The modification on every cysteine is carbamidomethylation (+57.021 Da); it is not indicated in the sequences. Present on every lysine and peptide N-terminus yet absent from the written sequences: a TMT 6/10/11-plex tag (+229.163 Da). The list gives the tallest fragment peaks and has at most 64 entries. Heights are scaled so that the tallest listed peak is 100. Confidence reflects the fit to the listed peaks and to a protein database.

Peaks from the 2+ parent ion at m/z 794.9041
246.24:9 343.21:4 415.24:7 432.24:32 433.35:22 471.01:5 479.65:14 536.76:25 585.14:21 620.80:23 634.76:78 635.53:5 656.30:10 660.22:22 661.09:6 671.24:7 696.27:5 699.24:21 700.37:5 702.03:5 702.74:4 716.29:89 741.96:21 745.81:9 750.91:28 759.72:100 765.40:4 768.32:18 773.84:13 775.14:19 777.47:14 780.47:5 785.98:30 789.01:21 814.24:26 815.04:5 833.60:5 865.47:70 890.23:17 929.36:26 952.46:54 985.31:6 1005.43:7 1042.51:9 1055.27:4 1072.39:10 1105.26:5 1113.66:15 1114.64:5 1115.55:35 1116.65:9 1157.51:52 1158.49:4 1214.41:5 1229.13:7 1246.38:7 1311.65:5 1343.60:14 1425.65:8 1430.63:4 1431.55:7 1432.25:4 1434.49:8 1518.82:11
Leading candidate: LQLDDDIDGEAR
How sure: 99%
Formula: C63[13C]4H110N17[15N]O26; Theoretical neutral mass: 1587.7943 Da; Matched intensity: 30%; Source protein: Sorting nexin-30 (Snx30, Q8CE50); Position in protein: 78-89; Precursor neutral mass: 1587.794 Da; Residues whose order the peaks leave open: A11-R12
Assignments:
  1157.51 b8+
  432.24 y4+
  785.98 parent-H2O++
  929.36 b6+
  814.24 b5+
  660.22 y6+
  699.24 b4+
  775.14 y7+
  890.23 y8+
  1343.60 b10+
  246.24 y2+
  1042.51 b7+
  1005.43 y9+
  415.24 y4-NH3+
  671.24 a4+
  1246.38 y11+
  661.09 y6+ M+1
  471.01 b2+
  700.37 b4+ M+1
  1214.41 b9+
  815.04 b5+ M+1
  343.21 b1+
  1158.49 b8+ M+1

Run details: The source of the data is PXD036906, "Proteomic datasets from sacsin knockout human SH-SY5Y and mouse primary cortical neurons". The analysed material came from Mus musculus. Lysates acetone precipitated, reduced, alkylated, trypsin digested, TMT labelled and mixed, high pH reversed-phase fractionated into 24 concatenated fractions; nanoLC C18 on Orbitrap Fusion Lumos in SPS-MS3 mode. Protease: trypsin. The technique used to fragment the peptides was CID. Fragment masses are of low resolution, good to about 0.5 m/z.